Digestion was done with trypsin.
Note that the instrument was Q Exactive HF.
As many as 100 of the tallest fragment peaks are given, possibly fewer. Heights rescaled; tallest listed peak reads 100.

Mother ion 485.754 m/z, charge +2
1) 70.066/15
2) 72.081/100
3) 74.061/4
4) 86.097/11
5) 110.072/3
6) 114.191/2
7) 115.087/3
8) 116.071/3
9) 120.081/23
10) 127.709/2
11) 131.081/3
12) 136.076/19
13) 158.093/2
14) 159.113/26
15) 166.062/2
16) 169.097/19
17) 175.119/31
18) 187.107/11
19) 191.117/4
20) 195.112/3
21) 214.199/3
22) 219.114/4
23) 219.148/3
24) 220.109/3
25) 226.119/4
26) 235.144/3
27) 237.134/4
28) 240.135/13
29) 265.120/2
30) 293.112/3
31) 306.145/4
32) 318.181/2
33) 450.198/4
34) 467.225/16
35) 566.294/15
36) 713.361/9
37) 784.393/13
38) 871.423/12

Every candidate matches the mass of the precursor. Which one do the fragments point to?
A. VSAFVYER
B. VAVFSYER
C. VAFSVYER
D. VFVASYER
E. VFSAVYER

A, peptide VSAFVYER. In terms of matched b and y ions, the counts are 7 for A, 3 for B, 5 for C, 3 for D and 4 for E.

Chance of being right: 99%
Annotation:
72.08: imm. V
175.12: y1
159.11: a2
120.08: imm. F
136.08: imm. Y
169.10: b2-H2O
467.23: y3
566.29: y4
240.14: b3-H2O
784.39: y6
871.42: y7
187.11: b2
713.36: y5
219.11: int. AF
191.12: int. AF-CO
450.20: y3-NH3
306.15: int. SAF
293.11: int. YE
265.12: int. YE-CO
318.18: int. AFV
158.09: y1-NH3